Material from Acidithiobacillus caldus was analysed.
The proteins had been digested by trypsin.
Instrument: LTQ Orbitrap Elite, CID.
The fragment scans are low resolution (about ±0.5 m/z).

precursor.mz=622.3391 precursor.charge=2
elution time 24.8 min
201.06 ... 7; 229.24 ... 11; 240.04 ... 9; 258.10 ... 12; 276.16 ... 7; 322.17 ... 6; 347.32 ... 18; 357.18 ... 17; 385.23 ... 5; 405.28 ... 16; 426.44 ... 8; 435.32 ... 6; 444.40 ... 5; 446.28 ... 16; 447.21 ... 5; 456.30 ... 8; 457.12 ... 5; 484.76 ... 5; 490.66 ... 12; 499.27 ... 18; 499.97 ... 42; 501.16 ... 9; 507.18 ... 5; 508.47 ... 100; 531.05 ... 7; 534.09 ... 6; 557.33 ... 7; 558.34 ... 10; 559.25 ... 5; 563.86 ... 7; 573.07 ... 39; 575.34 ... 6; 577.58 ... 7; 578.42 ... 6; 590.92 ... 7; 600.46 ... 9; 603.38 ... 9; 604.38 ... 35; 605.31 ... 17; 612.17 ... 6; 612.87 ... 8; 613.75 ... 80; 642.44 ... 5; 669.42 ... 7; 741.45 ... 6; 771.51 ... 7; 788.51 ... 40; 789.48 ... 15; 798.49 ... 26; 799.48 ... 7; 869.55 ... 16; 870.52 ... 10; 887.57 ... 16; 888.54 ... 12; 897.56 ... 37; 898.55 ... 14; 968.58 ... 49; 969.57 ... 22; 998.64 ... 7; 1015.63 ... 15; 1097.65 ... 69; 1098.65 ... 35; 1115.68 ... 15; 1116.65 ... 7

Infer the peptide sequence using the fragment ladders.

The uncharged mass of the precursor at m/z 622.3391 (2+) is 1242.664 Da.

With water plus a proton (19.018) as the starting point, the y ladder from the C-terminus reads:
y2 276.16: +257.14 = a gap (could be A + W, or E + K/Q, or R + T, in either order)
y3 347.32: +71.16 = A
y4 446.28: +98.96 = V
y5 575.34: +129.06 = E
y7 788.51: +213.17 = a gap (could be G + R, or N + V, in either order)
y8 887.57: +99.06 = V
y9 1015.63: +128.06 = K/Q
Delta (MH+ - last y): 228.04 = a gap (could be D + L/I, or E + V, or M + P, or N + N, in either order)

b ions read from the N-terminal end; the starting point is a proton (1.007):
b2 229.24: +228.23 = a gap (could be D + L/I, or E + V, or M + P, or N + N, in either order)
b3 357.18: +127.94 = K/Q
b4 456.30: +99.12 = V
b6 669.42: +213.12 = a gap (could be G + R, or N + V, in either order)
b7 798.49: +129.07 = E
b8 897.56: +99.07 = V
b9 968.58: +71.02 = A
b10 1097.65: +129.07 = E
Difference between MH+ less water and the last b ion: 128.01 = K/Q

Putting the steps together: <gap 228.23>(K/Q)V<gap 213.12>EVAE(K/Q). This is not a full sequence.

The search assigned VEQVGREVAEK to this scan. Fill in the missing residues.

- VE: calculated 228.111, observed 228.23
- GR: calculated 213.123, observed 213.12
Whole peptide: calculated 1242.657 Da, measured 1242.664.

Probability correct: 99%
Peak annotations: 201.06 [a2], 229.24 [b2], 276.16 [y2], 347.32 [y3], 357.18 [b3], 435.32 [y8-H2O 2+], 444.40 [y8 2+], 446.28 [y4], 447.21 [y4 isotope], 456.30 [b4], 508.47 [y9 2+], 557.33 [y5-H2O], 558.34 [y5-NH3], 563.86 [y10-H2O 2+], 573.07 [y10 2+], 575.34 [y5], 613.75 [parent-H2O 2+], 669.42 [b6], 771.51 [y7-NH3], 788.51 [y7], 789.48 [y7 isotope], 798.49 [b7], 799.48 [b7 isotope], 869.55 [y8-H2O or a8], 887.57 [y8], 888.54 [y8 isotope], 897.56 [b8], 898.55 [b8 isotope], 968.58 [b9], 969.57 [b9 isotope], 998.64 [y9-NH3], 1015.63 [y9], 1097.65 [b10], 1098.65 [b10 isotope]